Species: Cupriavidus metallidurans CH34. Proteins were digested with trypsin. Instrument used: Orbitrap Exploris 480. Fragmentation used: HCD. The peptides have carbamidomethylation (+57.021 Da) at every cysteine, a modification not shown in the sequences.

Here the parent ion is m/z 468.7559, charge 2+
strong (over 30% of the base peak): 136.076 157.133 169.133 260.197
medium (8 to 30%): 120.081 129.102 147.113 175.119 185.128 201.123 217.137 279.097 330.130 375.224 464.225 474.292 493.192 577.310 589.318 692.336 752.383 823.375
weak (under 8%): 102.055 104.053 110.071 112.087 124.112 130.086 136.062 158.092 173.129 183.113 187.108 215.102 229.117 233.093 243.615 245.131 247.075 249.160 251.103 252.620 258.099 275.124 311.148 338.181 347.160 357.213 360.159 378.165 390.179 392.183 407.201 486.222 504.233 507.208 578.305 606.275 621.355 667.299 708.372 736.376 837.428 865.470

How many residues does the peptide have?
A total of 8 residues.

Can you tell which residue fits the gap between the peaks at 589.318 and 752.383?
The observed gap, 163.065, agrees with the residue mass of tyrosine (Y), 163.063.

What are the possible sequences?
ALYDVDLK
Confidence: 0.99
Lower-ranked matches: none close

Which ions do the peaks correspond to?
147.113: y1 | 260.197: y2 | 375.224: y3 | 474.292: y4 | 589.318: y5 | 752.383: y6 | 865.470: y7 | 185.128: b2 | 129.102: y1-H2O | 130.086: y1-NH3 | 357.213: y3-H2O | 157.133: a2 | 187.108: int DV-CO | 201.123: int DL-CO | 215.102: int DV | 229.117: int DL | 251.103: int YD-CO | 279.097: int YD | 330.130: int DVD | 378.165: int YDV | 392.183: int LYD | 493.192: int YDVD | 136.076: imm. Y

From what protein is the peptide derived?
23S rRNA (guanosine-2'-O-)-methyltransferase RlmB (rlmB, Q1LLK6), residues 182 to 189.

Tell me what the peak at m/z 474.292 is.
Ion: y4. m/z: 474.292. Corresponds to the last 4 residues (VDLK), charge 1+.

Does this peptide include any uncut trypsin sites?
None present.